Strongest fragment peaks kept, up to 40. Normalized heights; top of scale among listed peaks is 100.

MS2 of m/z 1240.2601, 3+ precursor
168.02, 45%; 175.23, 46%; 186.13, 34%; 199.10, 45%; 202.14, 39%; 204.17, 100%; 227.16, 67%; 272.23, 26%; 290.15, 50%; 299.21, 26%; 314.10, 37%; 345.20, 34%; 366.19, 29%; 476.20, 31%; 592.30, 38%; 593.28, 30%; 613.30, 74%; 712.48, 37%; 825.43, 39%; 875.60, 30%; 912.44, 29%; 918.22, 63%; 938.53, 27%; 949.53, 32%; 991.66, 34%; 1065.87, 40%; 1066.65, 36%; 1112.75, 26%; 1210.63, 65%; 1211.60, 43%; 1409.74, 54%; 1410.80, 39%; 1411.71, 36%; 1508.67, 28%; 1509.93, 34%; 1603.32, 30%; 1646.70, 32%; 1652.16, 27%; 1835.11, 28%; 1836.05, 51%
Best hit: SNPEPTDYDWSTTSGVFPASAVAQGSQLLVHSVDR, very strong, 99%
Modified residues: none; Formula: C162H244N44O57; Error: +1.0 ppm; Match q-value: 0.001; Taxon: Mus musculus; Observed mass: 3717.758 Da
Peak identities:
168.02, 45% ?; 175.23, 46% y1; 186.13, 34% ?; 199.10, 45% ?; 202.14, 39% b2; 204.17, 100% ?; 227.16, 67% ?; 272.23, 26% y2-H2O; 290.15, 50% y2; 299.21, 26% b3; 314.10, 37% ?; 345.20, 34% ?; 366.19, 29% ?; 476.20, 31% y4; 592.30, 38% ?; 593.28, 30% ?; 613.30, 74% y5; 712.48, 37% y6; 825.43, 39% y7; 875.60, 30% ?; 912.44, 29% ?; 918.22, 63% y18^2+; 938.53, 27% y8; 949.53, 32% ?; 991.66, 34% y19^2+ or b18^2+; 1065.87, 40% y30^3+; 1066.65, 36% y9; 1112.75, 26% y22^2+; 1210.63, 65% y11; 1211.60, 43% y11 iso1; 1409.74, 54% y13; 1410.80, 39% y13 iso1; 1411.71, 36% ?; 1508.67, 28% y14; 1509.93, 34% ?; 1603.32, 30% ?; 1646.70, 32% y31^2+; 1652.16, 27% ?; 1835.11, 28% y18; 1836.05, 51% ?

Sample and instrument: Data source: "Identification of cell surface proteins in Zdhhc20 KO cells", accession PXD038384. This one is from Mus musculus. ZDHHC20, a palmitoyl transferase found in an shRNA screen to promote the metastatic outgrowth of pancreatic cancer cells, was knocked out by CRISPR/Cas9 in mouse pancreatic cancer cells. The cell surface proteome of the knockout cells was compared with that of the parental cells. Digestion was done with trypsin. MS/MS on Orbitrap Fusion Lumos, fragmentation by HCD. Low-resolution MS/MS; allow 0.5 m/z on fragment masses.